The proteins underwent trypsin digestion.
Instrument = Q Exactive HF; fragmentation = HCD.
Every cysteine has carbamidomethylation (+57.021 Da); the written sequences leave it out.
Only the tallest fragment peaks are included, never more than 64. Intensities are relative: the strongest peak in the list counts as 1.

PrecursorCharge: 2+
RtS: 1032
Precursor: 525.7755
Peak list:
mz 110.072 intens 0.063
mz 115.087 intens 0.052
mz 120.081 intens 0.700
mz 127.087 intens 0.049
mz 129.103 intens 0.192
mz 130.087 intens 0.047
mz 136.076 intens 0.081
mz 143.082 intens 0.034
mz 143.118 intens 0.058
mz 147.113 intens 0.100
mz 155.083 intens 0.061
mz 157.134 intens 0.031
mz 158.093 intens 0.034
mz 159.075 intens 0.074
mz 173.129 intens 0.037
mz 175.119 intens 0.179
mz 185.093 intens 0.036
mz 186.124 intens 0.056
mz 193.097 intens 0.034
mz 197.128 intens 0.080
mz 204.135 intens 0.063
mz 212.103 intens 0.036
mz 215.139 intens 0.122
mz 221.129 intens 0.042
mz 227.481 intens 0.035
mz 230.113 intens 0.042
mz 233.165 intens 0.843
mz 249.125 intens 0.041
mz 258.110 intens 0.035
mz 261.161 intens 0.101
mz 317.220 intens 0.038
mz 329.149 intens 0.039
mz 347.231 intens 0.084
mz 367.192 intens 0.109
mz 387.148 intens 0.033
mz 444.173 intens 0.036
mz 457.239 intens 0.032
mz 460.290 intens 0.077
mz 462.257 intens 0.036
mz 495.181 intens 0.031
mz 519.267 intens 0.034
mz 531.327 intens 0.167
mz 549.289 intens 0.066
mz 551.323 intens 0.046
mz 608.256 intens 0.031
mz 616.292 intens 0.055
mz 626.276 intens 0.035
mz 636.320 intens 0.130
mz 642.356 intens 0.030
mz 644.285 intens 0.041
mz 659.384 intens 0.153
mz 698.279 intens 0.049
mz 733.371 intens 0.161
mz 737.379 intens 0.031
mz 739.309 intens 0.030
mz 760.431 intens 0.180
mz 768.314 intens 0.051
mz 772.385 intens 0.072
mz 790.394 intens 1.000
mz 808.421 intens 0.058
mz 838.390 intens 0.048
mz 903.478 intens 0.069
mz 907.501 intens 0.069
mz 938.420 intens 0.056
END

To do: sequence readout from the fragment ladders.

For the precursor at m/z 525.7755 in charge state 2+, the neutral mass is 1049.536 Da.

Stepping through the y ions from the C-terminus, beginning from water plus a proton (19.018):
y1 147.113: +128.095 = K
y3 347.231: +200.118 = a gap consistent with L/I + S, or T + V
y4 462.257: +115.026 = D
y5 549.289: +87.032 = S
y6 636.320: +87.031 = S
y7 733.371: +97.051 = P
y8 790.394: +57.023 = G
y9 903.478: +113.084 = L/I
Spacing between the final y ion and MH+: 147.07 = F

Combined: FLGPSSD[gap 200.118]K. These steps give only the mass of each gap. L = Leu or Ile.

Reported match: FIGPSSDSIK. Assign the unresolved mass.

Gap 200.118 -> SI (200.116)
Peptide mass: 1049.539 Da (calculated).

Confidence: near certain, 99%
Interpreted peaks:
790.39 y8
233.17 a2
120.08 imm. F
129.10 y1-H2O
733.37 y7
636.32 y6
367.19 y7++
261.16 b2
147.11 y1
347.23 y3
772.39 y8-H2O
903.48 y9
549.29 y5
155.08 internal GP
127.09 internal GP-CO
130.09 y1-NH3
329.15 internal GPSS
185.09 internal PS
462.26 y4